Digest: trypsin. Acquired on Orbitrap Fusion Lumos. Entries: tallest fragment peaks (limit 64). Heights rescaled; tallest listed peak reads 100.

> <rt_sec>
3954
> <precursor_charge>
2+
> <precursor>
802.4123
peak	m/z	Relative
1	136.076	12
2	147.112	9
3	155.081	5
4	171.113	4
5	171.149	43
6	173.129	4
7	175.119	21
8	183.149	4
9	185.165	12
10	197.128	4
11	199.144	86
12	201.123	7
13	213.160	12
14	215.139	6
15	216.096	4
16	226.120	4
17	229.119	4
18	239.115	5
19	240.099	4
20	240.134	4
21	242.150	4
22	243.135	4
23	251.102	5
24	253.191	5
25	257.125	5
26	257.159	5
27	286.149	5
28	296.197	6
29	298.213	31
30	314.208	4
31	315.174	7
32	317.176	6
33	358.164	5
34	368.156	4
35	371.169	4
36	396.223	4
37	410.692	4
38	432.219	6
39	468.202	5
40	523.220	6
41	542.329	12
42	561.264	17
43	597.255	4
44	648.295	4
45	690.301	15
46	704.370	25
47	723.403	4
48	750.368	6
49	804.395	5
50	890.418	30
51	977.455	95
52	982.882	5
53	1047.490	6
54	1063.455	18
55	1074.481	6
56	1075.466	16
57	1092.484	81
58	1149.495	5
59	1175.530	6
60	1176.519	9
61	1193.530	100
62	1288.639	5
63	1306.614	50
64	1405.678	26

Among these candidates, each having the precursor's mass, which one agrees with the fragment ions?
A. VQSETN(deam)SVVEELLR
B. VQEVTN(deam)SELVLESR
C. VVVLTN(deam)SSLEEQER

C

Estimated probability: 99%
Assignments:
171.149 → a2
173.129 → internal-SL-CO
175.119 → y1
185.165 → internal-VL-CO
197.128 → internal-LT-H2O
199.144 → b2
201.123 → internal-SL
213.160 → internal-VL
215.139 → internal-LT
243.135 → internal-LE
286.149 → y2-H2O
296.197 → internal-VLT-H2O
298.213 → b3
314.208 → internal-VLT
432.219 → y3
561.264 → y4
690.301 → y5
890.418 → y7
977.455 → y8
1074.481 → y9-H2O
1075.466 → y9-NH3
1092.484 → y9
1175.530 → y10-H2O
1193.530 → y10
1306.614 → y11
1405.678 → y12